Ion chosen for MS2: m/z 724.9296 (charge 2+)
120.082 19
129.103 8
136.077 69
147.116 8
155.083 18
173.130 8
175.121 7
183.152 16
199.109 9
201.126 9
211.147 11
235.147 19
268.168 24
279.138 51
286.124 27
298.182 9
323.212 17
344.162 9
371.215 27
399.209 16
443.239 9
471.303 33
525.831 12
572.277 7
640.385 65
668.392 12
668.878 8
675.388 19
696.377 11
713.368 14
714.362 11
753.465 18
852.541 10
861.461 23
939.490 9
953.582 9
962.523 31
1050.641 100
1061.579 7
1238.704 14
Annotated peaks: 175.12 (y1 +R), 640.39 (y6), 753.47 (y7 +I), 852.54 (y8 +V), 953.58 (y9 +T), 1050.64 (y10 +P), 525.83 (y10++), 1238.70 (y12 +GM), 211.15 (b2 +IP), 268.17 (b3 +G), 399.21 (b4 +M), 696.38 (b7 +PTV), 183.15 (a2), 371.22 (a4), 286.12 (internal PGM), 298.18 (internal PTV)
Ranking:
- IPGMPTVIPPGLTR - 99%
Modifications: none; Elemental formula: C66H113N17O17S; Precursor mass error: +15.5 ppm; Matched intensity: 47%; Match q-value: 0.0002; Protein's organism: Homo sapiens; Stretches of unproven order: I1-P2, P9-T13

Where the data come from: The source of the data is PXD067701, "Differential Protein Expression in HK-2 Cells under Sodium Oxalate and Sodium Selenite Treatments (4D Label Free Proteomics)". The sample was obtained from Homo sapiens. Sample conditions: strain: HK-2; material: cells; treatment: sodium oxalate. The digest was prepared with trypsin. Acquisition details: instrument Q Exactive, fragmentation HCD.